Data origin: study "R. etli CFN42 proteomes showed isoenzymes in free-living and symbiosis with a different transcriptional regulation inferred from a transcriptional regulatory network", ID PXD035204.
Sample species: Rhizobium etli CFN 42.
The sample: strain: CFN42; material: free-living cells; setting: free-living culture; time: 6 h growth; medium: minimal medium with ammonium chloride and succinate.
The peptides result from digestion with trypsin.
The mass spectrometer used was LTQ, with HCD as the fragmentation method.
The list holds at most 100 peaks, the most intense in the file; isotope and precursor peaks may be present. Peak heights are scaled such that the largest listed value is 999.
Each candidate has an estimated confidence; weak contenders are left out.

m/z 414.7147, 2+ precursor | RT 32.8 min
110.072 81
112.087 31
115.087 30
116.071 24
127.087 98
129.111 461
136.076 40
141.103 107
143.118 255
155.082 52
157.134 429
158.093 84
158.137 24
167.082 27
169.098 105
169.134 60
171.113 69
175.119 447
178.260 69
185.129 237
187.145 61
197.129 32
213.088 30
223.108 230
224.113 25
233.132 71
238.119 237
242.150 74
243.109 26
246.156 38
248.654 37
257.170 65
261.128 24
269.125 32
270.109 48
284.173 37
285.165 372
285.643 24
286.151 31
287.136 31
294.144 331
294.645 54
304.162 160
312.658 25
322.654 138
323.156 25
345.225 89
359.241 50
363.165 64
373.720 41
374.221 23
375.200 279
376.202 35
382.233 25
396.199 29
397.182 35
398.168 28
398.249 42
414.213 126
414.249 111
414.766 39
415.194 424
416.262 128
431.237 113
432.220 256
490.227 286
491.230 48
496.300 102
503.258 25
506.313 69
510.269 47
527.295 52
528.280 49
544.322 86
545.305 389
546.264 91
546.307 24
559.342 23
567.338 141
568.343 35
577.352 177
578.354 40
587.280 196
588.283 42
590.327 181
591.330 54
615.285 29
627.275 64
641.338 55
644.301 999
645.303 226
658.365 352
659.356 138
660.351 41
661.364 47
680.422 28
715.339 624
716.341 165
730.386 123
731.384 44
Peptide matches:
  LAGPDAER [firm]
Modified residues: none
Formula: C34H57N11O13
Calculated monoisotopic mass: 827.4137 Da
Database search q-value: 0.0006
From protein: Indoleacetamide hydrolase (RHE_PE00322, Q2K0W3)
Position in protein: 319-326
Species: Rhizobium etli
Residues whose order the peaks leave open: none
Identified fragments:
y(6): 644.301
y(7): 715.339
y(1): 175.119
a(2): 157.134
y(5)(2+): 294.144
y(4): 490.227
y(3): 375.200
b(2): 185.129
y(6) 13C: 645.303
y(5): 587.280
y(7) 13C: 716.341
y(2): 304.162
y(6)(2+): 322.654
internal GP-28: 127.087
y(1)-17: 158.093
b(3): 242.150
y(6)-17: 627.275
y(5)(2+) 13C: 294.645
internal GP: 155.082
internal GPD: 270.109
y(4) 13C: 491.230
y(5) 13C: 588.283
y(3) 13C: 376.202
y(2)-18: 286.151
y(2)-17: 287.136
imm(R-17): 112.087
internal PD: 213.088
y(6)(2+) 13C: 323.156
a(2) 13C: 158.137